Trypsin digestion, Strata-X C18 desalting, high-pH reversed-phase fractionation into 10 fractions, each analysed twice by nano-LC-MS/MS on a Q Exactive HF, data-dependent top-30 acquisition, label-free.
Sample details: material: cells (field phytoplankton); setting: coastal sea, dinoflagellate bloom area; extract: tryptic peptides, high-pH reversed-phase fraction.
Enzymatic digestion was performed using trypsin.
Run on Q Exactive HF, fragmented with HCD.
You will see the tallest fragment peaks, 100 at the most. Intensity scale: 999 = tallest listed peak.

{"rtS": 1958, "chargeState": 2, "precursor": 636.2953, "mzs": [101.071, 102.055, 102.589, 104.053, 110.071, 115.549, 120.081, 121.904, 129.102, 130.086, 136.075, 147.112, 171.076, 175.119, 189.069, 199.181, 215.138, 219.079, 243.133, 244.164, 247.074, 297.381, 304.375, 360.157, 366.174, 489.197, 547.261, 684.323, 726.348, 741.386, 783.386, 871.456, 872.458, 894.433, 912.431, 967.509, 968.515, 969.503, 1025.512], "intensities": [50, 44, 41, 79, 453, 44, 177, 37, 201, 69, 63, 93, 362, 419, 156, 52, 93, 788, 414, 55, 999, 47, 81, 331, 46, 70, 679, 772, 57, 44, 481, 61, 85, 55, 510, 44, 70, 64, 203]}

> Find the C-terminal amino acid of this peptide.
Arginine, symbol R.

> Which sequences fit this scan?
DMLEVHGWER
Estimated confidence: 99%
Also possible: none close

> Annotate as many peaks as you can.
175.12 y1, 547.26 y4, 684.32 y5, 783.39 y6, 912.43 y7, 1025.51 y8, 247.07 b2, 360.16 b3, 489.20 b4, 219.08 a2, 215.14 int(LE-CO), 243.13 int(LE), 366.17 int(EVH), 102.06 immonium E, 104.05 immonium M, 110.07 immonium H